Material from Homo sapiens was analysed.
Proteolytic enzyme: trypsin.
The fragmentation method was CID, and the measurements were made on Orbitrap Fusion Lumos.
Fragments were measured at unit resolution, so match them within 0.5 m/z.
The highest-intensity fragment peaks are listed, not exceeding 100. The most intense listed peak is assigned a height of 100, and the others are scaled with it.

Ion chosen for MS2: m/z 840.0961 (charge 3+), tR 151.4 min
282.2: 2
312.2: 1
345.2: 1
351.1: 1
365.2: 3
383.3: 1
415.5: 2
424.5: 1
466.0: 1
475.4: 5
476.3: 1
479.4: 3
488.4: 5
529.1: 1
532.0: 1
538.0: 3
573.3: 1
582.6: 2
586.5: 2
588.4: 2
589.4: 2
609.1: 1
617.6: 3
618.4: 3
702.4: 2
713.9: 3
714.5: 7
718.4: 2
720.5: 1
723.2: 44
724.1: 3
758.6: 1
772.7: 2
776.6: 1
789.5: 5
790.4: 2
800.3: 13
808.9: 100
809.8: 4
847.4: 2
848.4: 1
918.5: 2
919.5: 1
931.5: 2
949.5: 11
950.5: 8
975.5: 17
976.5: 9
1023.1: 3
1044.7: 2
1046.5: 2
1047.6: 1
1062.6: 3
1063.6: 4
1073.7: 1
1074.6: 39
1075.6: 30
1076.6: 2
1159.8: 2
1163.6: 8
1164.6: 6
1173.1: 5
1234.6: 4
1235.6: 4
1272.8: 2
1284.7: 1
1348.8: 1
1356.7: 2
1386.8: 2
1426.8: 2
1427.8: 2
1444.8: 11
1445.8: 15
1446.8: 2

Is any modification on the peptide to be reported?
Yes. To report: a TMT 6/10/11-plex tag on the N-terminus and carbamidomethylation on C14.

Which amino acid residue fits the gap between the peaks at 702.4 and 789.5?
gap=87.1; residue=serine (S); residue mass=87.0

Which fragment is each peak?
{"y5": 702.4, "y6": 789.5, "y7": 949.5, "y8": 1062.6, "y9": 1163.6, "y10": 1234.6, "y12": 1444.8, "y12²⁺": 723.2, "b5": 847.4, "b6": 918.5, "b7": 975.5, "b8": 1074.6, "y12-NH3": 1427.8, "y12-H2O²⁺": 713.9, "a3": 589.4, "y6 isotope": 790.4, "b5 isotope": 848.4, "b6 isotope": 919.5, "y7 isotope": 950.5, "b7 isotope": 976.5, "b8 isotope": 1075.6, "y9 isotope": 1164.6}

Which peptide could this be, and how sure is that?
1. [+229.1629]-SWNTEAGVPLATLC[+57.0215]SNLYHR (almost certain, 99%)

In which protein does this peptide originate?
Schlafen family member 5 (SLFN5, Q08AF3), residues 101 to 120.

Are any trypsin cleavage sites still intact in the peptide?
No missed cleavages.